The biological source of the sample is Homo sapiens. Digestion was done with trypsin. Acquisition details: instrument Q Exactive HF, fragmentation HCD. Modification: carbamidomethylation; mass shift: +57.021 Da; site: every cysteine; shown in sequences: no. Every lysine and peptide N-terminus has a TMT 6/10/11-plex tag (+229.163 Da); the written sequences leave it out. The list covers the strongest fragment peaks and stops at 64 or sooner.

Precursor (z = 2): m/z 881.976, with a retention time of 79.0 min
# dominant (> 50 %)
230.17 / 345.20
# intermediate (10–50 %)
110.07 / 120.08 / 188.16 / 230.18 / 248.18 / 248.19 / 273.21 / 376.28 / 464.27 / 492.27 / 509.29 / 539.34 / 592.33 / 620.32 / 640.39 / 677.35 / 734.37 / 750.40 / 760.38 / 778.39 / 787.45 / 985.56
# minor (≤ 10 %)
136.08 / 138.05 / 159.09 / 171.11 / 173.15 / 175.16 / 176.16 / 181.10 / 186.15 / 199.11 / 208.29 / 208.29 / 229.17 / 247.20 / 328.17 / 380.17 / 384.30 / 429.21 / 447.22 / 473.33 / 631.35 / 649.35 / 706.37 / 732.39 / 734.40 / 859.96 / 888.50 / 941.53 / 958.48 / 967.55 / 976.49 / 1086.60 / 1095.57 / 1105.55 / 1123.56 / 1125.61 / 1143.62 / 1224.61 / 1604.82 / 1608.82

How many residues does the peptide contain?
It contains 11 residues.

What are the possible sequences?
DFQGTPTFTYK (prob. 0.99)

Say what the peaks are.
y1	376.28
y2	539.34
y3	640.39
y4	787.45
y5	888.50
y6	985.56
y7	1086.60
y8	1143.62
b1	345.20
b2	492.27
b3	620.32
b4	677.35
b5	778.39
b7	976.49
b8	1123.56
b9	1224.61
y6-H2O	967.55
y8-H2O	1125.61
b5-H2O	760.38
b7-H2O	958.48
b8-H2O	1105.55
a2	464.27
a3	592.33
a4	649.35
a5	750.40
a8	1095.57
internal TP-CO	171.11
internal TP-H2O	181.10
internal TP	199.11
internal TPTF	447.22
immonium F	120.08
immonium Y	136.08
whole tag	230.17